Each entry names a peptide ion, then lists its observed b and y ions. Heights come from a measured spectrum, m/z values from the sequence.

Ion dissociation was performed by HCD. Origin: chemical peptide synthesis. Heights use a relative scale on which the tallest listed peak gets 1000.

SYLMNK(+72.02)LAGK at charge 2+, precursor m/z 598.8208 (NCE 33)
{147.11, 64} <y(1)+>
{204.13, 279} <y(2)+>
{251.10, 932} <b(2)+>
{275.17, 341} <y(3)+>
{364.19, 229} <b(3)+>
{388.26, 296} <y(4)+>
{417.23, 25} <y(7)++>
{473.77, 50} <y(8)++>
{588.37, 181} <y(5)+>
{609.27, 13} <b(5)+>
{702.41, 610} <y(6)+>
{809.39, 21} <b(6)+>
{833.45, 1000} <y(7)+>
{946.54, 866} <y(8)+>

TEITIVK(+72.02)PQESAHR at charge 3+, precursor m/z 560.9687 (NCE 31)
{175.12, 165} <y(1)+>
{231.10, 249} <b(2)+>
{312.18, 181} <y(2)+>
{344.18, 50} <b(3)+>
{412.70, 26} <y(7)++>
{445.23, 39} <b(4)+>
{470.25, 38} <y(4)+>
{512.76, 224} <y(8)++>
{541.81, 5} <b(9)++>
{558.31, 36} <b(5)+>
{562.30, 1000} <y(9)++>
{599.29, 33} <y(5)+>
{669.36, 35} <y(11)++>
{725.90, 9} <y(12)++>
{727.35, 15} <y(6)+>
{824.40, 352} <y(7)+>
{1024.52, 25} <y(8)+>
{1123.59, 44} <y(9)+>
{1236.67, 7} <y(10)+>

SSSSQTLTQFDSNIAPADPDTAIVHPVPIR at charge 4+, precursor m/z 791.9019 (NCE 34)
{175.07, 87} <b(2)+>
{175.12, 373} <y(1)+>
{288.20, 236} <y(2)+>
{359.72, 51} <y(6)++>
{368.23, 44} <y(10)+++>
{385.26, 321} <y(3)+>
{477.19, 116} <b(5)+>
{484.32, 44} <y(4)+>
{533.29, 203} <y(15)+++>
{551.84, 104} <y(10)++>
{578.24, 47} <b(6)+>
{581.38, 1000} <y(5)+>
{609.35, 56} <y(11)++>
{657.88, 996} <y(12)++>
{718.44, 635} <y(6)+>
{750.91, 61} <y(14)++>
{792.37, 481} <b(8)+>
{799.44, 966} <y(15)++>
{817.50, 474} <y(7)+>
{834.96, 300} <y(16)++>
{920.43, 75} <b(9)+>
{930.59, 290} <y(8)+>
{1001.63, 202} <y(9)+>
{1102.67, 219} <y(10)+>
{1217.70, 68} <y(11)+>
{1314.75, 661} <y(12)+>
{1383.60, 91} <b(13)+>
{1429.78, 124} <y(13)+>
{1496.69, 66} <b(14)+>
{1500.82, 58} <y(14)+>

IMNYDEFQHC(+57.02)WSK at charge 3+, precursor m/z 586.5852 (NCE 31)
{147.11, 1000} <y(1)+>
{234.14, 506} <y(2)+>
{245.13, 395} <b(2)+>
{359.17, 212} <b(3)+>
{420.22, 154} <y(3)+>
{423.19, 8} <y(6)++>
{496.72, 57} <y(7)++>
{561.25, 219} <y(8)++>
{580.25, 417} <y(4)+>
{618.76, 244} <y(9)++>
{637.27, 7} <b(5)+>
{700.29, 391} <y(10)++>
{717.31, 514} <y(5)+>
{757.31, 953} <y(11)++>
{762.81, 66} <b(11)++>
{822.83, 228} <y(12)++>
{845.37, 361} <y(6)+>
{913.38, 46} <b(7)+>
{992.44, 274} <y(7)+>
{1121.48, 109} <y(8)+>
{1236.51, 394} <y(9)+>
{1399.57, 25} <y(10)+>

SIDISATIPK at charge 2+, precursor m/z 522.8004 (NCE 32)
{147.11, 210} <y(1)+>
{201.12, 1000} <b(2)+>
{244.17, 528} <y(2)+>
{316.15, 265} <b(3)+>
{357.25, 23} <y(3)+>
{429.23, 50} <b(4)+>
{479.28, 42} <y(9)++>
{529.33, 68} <y(5)+>
{616.37, 192} <y(6)+>
{729.45, 32} <y(7)+>
{801.44, 25} <b(8)+>
{844.48, 309} <y(8)+>

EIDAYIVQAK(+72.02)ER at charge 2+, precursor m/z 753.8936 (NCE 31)
{175.12, 393} <y(1)+>
{243.13, 199} <b(2)+>
{304.16, 50} <y(2)+>
{358.16, 133} <b(3)+>
{429.20, 181} <b(4)+>
{504.28, 84} <y(3)+>
{575.31, 294} <y(4)+>
{575.32, 294} <y(9)++>
{592.26, 224} <b(5)+>
{689.37, 11} <y(11)++>
{703.37, 480} <y(5)+>
{705.35, 79} <b(6)+>
{802.44, 1000} <y(6)+>
{915.53, 648} <y(7)+>
{1003.51, 47} <b(9)+>
{1078.59, 356} <y(8)+>
{1149.63, 87} <y(9)+>
{1264.65, 253} <y(10)+>

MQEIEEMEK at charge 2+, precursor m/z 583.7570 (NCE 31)
{147.11, 286} <y(1)+>
{260.11, 713} <b(2)+>
{276.16, 179} <y(2)+>
{389.15, 165} <b(3)+>
{389.69, 44} <y(6)++>
{407.20, 280} <y(3)+>
{518.24, 108} <y(8)++>
{536.24, 260} <y(4)+>
{631.28, 17} <b(5)+>
{665.28, 333} <y(5)+>
{760.32, 36} <b(6)+>
{778.37, 335} <y(6)+>
{891.36, 8} <b(7)+>
{907.41, 1000} <y(7)+>
{1035.47, 140} <y(8)+>

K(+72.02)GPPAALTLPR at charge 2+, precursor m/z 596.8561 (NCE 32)
{175.12, 247} <y(1)+>
{258.14, 138} <b(2)+>
{262.15, 24} <b(5)++>
{272.17, 160} <y(2)+>
{354.21, 17} <b(7)++>
{355.20, 112} <b(3)+>
{385.26, 99} <y(3)+>
{419.76, 98} <y(8)++>
{452.25, 10} <b(4)+>
{468.29, 1000} <y(9)++>
{486.30, 29} <y(4)+>
{523.29, 22} <b(5)+>
{599.39, 45} <y(5)+>
{670.42, 59} <y(6)+>
{707.41, 5} <b(7)+>
{741.46, 94} <y(7)+>
{838.51, 215} <y(8)+>
{935.57, 205} <y(9)+>
{992.59, 85} <y(10)+>

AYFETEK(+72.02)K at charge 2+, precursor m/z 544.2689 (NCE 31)
{147.11, 145} <y(1)+>
{235.11, 730} <b(2)+>
{289.16, 34} <y(4)++>
{347.23, 587} <y(2)+>
{382.18, 58} <b(3)+>
{427.22, 72} <y(6)++>
{476.27, 148} <y(3)+>
{508.75, 16} <y(7)++>
{511.22, 1} <b(4)+>
{577.32, 772} <y(4)+>
{612.27, 9} <b(5)+>
{706.36, 586} <y(5)+>
{741.31, 1} <b(6)+>
{853.43, 1000} <y(6)+>
{941.43, 8} <b(7)+>
{1016.49, 48} <y(7)+>

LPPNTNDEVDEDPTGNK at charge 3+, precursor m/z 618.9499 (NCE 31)
{131.08, 41} <y(2)++>
{147.11, 840} <y(1)+>
{211.14, 172} <b(2)+>
{258.64, 83} <y(5)++>
{261.16, 116} <y(2)+>
{308.20, 7} <b(3)+>
{318.18, 188} <y(3)+>
{419.22, 157} <y(4)+>
{422.24, 146} <b(4)+>
{438.19, 13} <y(8)++>
{487.72, 24} <y(9)++>
{516.28, 1000} <y(5)+>
{523.29, 60} <b(5)+>
{552.25, 22} <y(10)++>
{631.30, 382} <y(6)+>
{637.33, 9} <b(6)+>
{752.36, 348} <b(7)+>
{760.35, 201} <y(7)+>
{871.38, 10} <y(16)++>
{875.37, 780} <y(8)+>
{881.40, 583} <b(8)+>
{974.44, 229} <y(9)+>
{980.47, 119} <b(9)+>
{1095.50, 36} <b(10)+>
{1224.54, 6} <b(11)+>

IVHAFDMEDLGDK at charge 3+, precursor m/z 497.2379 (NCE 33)
{147.11, 346} <y(1)+>
{216.63, 29} <y(4)++>
{262.14, 265} <y(2)+>
{274.14, 15} <y(5)++>
{319.16, 857} <y(3)+>
{342.18, 119} <b(6)++>
{350.22, 533} <b(3)+>
{421.26, 348} <b(4)+>
{432.25, 722} <y(4)+>
{547.27, 843} <y(5)+>
{568.32, 140} <b(5)+>
{639.28, 28} <y(11)++>
{676.31, 556} <y(6)+>
{683.35, 1000} <b(6)+>
{688.81, 13} <y(12)++>
{807.36, 103} <y(7)+>
{814.39, 208} <b(7)+>
{922.38, 55} <y(8)+>
{943.43, 35} <b(8)+>
{1058.46, 64} <b(9)+>
{1069.45, 31} <y(9)+>
{1140.49, 51} <y(10)+>

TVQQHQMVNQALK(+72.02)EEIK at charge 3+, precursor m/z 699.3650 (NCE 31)
{147.11, 980} <y(1)+>
{201.12, 937} <b(2)+>
{260.20, 308} <y(2)+>
{329.18, 197} <b(3)+>
{361.68, 320} <b(6)++>
{389.24, 100} <y(3)+>
{416.24, 206} <y(6)++>
{427.20, 126} <b(7)++>
{457.24, 99} <b(4)+>
{476.74, 80} <b(8)++>
{518.28, 458} <y(4)+>
{533.76, 97} <b(9)++>
{572.81, 87} <y(9)++>
{594.30, 158} <b(5)+>
{597.79, 128} <b(10)++>
{633.31, 159} <b(11)++>
{689.85, 69} <b(12)++>
{718.40, 1000} <y(5)+>
{722.36, 511} <b(6)+>
{789.91, 35} <b(13)++>
{831.48, 751} <y(6)+>
{853.40, 426} <b(7)+>
{854.43, 304} <b(14)++>
{884.46, 19} <y(14)++>
{902.52, 943} <y(7)+>
{948.49, 142} <y(15)++>
{952.47, 484} <b(8)+>
{1030.58, 58} <y(8)+>
{1066.51, 161} <b(9)+>
{1144.62, 245} <y(9)+>
{1243.69, 76} <y(10)+>
{1265.61, 98} <b(11)+>
{1639.85, 9} <y(13)+>

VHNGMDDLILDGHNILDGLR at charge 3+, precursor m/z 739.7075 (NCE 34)
{175.12, 710} <y(1)+>
{237.13, 1000} <b(2)+>
{288.20, 76} <y(2)+>
{345.22, 888} <y(3)+>
{351.18, 159} <b(3)+>
{408.20, 59} <b(4)+>
{460.25, 163} <y(4)+>
{469.26, 123} <y(8)++>
{555.29, 72} <y(10)++>
{573.34, 314} <y(5)+>
{611.83, 136} <y(11)++>
{686.42, 229} <y(6)+>
{724.91, 65} <y(13)++>
{769.29, 203} <b(7)+>
{782.43, 73} <y(14)++>
{800.46, 476} <y(7)+>
{839.94, 66} <y(15)++>
{882.38, 328} <b(8)+>
{933.97, 84} <y(17)++>
{937.52, 182} <y(8)+>
{990.99, 151} <y(18)++>
{994.54, 517} <y(9)+>
{995.46, 81} <b(9)+>
{1109.57, 656} <y(10)+>
{1222.65, 736} <y(11)+>
{1335.74, 270} <y(12)+>

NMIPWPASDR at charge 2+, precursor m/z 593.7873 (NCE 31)
{175.12, 257} <y(1)+>
{246.09, 540} <b(2)+>
{273.14, 8} <y(5)++>
{290.15, 16} <y(2)+>
{359.17, 321} <b(3)+>
{366.18, 7} <y(6)++>
{377.18, 11} <y(3)+>
{414.70, 63} <y(7)++>
{448.22, 9} <y(4)+>
{471.25, 35} <y(8)++>
{536.77, 10} <y(9)++>
{545.27, 240} <y(5)+>
{731.35, 39} <y(6)+>
{739.36, 3} <b(6)+>
{810.40, 18} <b(7)+>
{828.40, 1000} <y(7)+>
{897.43, 4} <b(8)+>
{941.48, 40} <y(8)+>